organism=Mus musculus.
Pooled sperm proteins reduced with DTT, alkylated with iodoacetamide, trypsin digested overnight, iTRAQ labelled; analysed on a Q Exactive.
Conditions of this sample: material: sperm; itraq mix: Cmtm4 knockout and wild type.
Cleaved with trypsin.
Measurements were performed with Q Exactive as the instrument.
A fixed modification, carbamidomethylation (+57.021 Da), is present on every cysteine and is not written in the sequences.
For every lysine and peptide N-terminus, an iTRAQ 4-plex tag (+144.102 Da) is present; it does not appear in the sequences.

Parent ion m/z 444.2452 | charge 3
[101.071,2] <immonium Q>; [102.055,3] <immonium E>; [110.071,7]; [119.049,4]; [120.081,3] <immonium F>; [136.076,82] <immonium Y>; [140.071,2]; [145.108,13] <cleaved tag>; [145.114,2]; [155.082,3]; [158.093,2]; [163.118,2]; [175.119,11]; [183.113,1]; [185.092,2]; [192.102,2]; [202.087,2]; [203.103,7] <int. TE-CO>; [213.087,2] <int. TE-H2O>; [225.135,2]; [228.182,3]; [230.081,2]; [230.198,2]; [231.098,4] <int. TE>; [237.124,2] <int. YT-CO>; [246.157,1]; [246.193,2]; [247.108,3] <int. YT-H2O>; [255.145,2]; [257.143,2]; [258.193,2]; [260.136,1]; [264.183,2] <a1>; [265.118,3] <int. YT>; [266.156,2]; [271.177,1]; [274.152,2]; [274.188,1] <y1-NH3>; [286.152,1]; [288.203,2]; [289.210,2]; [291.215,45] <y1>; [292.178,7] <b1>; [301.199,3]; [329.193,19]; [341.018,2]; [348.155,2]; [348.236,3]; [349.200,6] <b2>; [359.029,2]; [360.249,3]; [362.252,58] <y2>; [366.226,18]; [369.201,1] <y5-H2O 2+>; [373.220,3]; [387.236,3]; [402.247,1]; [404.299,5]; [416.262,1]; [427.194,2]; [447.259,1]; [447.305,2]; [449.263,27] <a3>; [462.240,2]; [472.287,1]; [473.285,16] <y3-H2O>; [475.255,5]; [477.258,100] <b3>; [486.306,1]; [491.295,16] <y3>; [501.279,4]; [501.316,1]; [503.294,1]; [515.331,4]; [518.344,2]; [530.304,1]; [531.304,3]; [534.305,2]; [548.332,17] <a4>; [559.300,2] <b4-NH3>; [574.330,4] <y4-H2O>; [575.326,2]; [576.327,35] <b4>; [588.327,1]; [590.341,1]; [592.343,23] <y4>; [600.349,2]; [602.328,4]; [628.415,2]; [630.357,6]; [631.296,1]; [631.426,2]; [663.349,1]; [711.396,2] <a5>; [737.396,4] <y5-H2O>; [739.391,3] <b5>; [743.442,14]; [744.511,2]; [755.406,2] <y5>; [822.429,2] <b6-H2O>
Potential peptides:
- FGQVYTEAK (99%)
Theoretical neutral mass: 1329.7172 Da | Cleavages seen: 8 of 8 | Taxon: Mus musculus | Observed mass: 1329.714 Da | Stretches of unproven order: none